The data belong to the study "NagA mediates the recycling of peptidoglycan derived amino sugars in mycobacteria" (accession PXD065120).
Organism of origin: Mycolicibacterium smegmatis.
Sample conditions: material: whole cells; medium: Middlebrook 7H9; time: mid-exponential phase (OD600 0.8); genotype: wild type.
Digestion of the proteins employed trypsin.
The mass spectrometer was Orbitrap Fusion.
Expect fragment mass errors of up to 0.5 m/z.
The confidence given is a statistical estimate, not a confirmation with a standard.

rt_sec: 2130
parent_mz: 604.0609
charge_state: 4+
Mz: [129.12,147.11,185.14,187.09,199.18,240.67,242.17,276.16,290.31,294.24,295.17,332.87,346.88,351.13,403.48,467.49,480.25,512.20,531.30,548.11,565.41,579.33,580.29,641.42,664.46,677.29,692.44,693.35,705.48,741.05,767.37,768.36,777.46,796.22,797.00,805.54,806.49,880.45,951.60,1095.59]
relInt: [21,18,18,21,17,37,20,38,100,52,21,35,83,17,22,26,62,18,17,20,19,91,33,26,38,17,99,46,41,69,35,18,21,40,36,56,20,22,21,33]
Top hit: RGHEVIIQAGAGEGSAISDRDFK (prob. 99%)
PTMs: none; Molecular formula: C102H165N33O35; Calculated mass: 2412.2146 Da; Intensity explained: 84%; Bond coverage: 16 of 22; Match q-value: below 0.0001; Taxon: Mycolicibacterium smegmatis; Order not shown by the fragments: R1-H3, G12-E13, G14-S15, S18-D19, R20-D21
Fragment ions: 147.11 = y1+ | 294.24 = y2+ | 565.41 = y4+ | 767.37 = y6+ | 880.45 = y7+ | 951.60 = y8+ | 1095.59 = y10+ | 641.42 = y12++ | 677.29 = y13++ | 705.48 = y14++ | 741.05 = y15++ | 351.13 = b3+ | 480.25 = b4+ | 240.67 = b4++ | 579.33 = b5+ | 290.31 = b5++ | 692.44 = b6+ | 346.88 = b6++ | 805.54 = b7+ | 403.48 = b7++ | 467.49 = b8++ | 512.20 = b16+++ | 276.16 = y2-H2O+ | 664.46 = a6+ | 777.46 = a7+ | 129.12 = a1+ or y1-H2O+ | 531.30 = b10++ or y16-H2O+++ | 580.29 = b5+ isotope | 693.35 = b6+ isotope | 768.36 = y6+ isotope | 806.49 = b7+ isotope